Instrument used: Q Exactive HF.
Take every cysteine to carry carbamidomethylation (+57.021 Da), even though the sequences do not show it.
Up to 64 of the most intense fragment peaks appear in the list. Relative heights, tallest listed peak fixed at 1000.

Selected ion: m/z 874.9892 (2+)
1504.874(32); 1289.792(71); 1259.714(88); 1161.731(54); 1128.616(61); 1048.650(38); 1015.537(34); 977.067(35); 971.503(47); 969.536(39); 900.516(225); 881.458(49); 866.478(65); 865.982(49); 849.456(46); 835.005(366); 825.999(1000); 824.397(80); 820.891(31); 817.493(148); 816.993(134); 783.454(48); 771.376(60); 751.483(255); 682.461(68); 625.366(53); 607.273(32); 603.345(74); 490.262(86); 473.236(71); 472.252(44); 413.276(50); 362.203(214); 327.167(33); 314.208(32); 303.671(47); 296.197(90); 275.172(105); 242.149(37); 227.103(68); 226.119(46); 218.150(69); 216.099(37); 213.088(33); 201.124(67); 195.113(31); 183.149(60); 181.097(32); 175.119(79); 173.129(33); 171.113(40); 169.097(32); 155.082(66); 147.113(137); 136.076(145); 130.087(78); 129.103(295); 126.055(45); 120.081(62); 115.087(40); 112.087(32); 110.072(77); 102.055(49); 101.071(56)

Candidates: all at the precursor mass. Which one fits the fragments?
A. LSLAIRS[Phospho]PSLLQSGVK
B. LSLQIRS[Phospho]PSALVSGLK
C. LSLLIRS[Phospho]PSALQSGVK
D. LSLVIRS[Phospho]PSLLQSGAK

It is D, LSLVIRS[Phospho]PSLLQSGAK. Ion types: b and y; matched: 3 for A, 3 for B, 3 for C and 13 for D.

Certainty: firm, 99%
Peaks accounted for: 825.999: parent-H3PO4++ | 129.103: y1-H2O | 751.483: b7-H3PO4 | 900.516: y9 | 362.203: y4 | 147.113: y1 | 275.172: y3 | 296.197: b3-H2O | 1259.714: b11 | 490.262: y5 | 130.087: y1-NH3 | 603.345: y6 | 473.236: y5-NH3 | 1289.792: b12-H3PO4 | 218.150: y2 | 682.461: b6 | 201.124: b2 | 866.478: parent-NH3++ | 1128.616: b10-H2O | 101.071: Imm-Q | 1161.731: b11-H3PO4 | 413.276: b4 | 865.982: parent-H2O++ | 849.456: b7 | 472.252: y5-H2O | 969.536: y10-H3PO4 | 1048.650: b10-H3PO4 | 216.099: internal QS | 242.149: internal LQ | 1015.537: b9-H2O | 173.129: a2 | 1504.874: b15-H3PO4 | 314.208: b3 | 112.087: Imm-R-NH3